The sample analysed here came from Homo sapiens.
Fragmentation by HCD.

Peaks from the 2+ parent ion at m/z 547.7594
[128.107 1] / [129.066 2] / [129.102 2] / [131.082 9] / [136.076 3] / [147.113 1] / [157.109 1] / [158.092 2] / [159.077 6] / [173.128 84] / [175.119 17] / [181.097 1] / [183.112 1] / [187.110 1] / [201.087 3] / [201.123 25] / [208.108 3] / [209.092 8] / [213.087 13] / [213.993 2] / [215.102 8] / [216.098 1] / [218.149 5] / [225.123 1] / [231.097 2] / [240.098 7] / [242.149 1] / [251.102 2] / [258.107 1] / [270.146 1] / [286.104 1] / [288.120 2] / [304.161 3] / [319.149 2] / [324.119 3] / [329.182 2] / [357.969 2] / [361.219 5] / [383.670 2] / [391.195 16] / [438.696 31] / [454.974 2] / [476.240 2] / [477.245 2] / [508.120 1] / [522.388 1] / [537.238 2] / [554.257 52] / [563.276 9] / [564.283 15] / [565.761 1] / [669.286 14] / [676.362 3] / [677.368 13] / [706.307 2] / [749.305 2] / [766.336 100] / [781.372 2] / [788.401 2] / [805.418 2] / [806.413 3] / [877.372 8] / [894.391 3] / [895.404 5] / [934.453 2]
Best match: SLQPDYSER
Assignment confidence: 99%
Precursor mass error: +0.2 ppm; Share of listed intensity explained: 72%; Source protein: Cytokine receptor common subunit gamma (IL2RG, P31785); Observed mass: 1093.504 Da
Fragment annotation:
136.076 immonium Y
157.109 y1-18
158.092 y1-17
173.128 a2
175.119 y1
183.112 b2-18
201.123 b2
213.087 internal-PD
242.149 internal-LQ
251.102 internal-YS
304.161 y2
329.182 b3
383.670 y6(2+)
391.195 y3
438.696 y7-18(2+)
554.257 y4
669.286 y5
749.305 y6-17
766.336 y6
877.372 y7-17
894.391 y7